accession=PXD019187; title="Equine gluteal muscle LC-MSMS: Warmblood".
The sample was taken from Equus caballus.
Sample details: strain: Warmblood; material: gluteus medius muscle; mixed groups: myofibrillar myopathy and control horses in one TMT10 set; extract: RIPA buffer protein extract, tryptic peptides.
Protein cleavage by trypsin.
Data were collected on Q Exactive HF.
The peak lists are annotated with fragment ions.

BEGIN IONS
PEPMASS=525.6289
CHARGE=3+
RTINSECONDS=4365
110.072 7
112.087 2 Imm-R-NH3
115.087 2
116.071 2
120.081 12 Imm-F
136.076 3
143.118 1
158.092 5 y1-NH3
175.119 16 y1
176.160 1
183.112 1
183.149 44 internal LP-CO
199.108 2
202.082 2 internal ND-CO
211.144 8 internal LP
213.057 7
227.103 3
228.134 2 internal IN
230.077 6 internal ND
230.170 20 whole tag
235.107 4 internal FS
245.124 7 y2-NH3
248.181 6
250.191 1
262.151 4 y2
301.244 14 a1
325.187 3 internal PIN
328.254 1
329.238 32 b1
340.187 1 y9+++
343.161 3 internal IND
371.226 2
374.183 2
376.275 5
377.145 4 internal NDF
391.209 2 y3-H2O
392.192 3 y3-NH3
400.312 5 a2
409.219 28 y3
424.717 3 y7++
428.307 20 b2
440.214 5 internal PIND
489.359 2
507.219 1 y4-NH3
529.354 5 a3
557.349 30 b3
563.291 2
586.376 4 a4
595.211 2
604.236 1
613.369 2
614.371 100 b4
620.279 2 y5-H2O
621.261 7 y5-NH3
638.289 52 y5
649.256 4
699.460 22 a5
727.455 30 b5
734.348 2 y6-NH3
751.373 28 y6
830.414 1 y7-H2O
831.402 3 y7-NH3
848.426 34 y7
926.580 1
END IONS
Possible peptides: {"(+229.16)-VVEGLPINDFSR": "99%"}
Modified residues: a TMT 6/10/11-plex tag on the N-terminus; Formula: C68[13C]4H116N17[15N]O21; Theoretical neutral mass: 1573.8667 Da; Explained intensity: 91%; Bonds covered: 10 of 11; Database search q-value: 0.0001; Order not fixed by the main ion series: N8-D9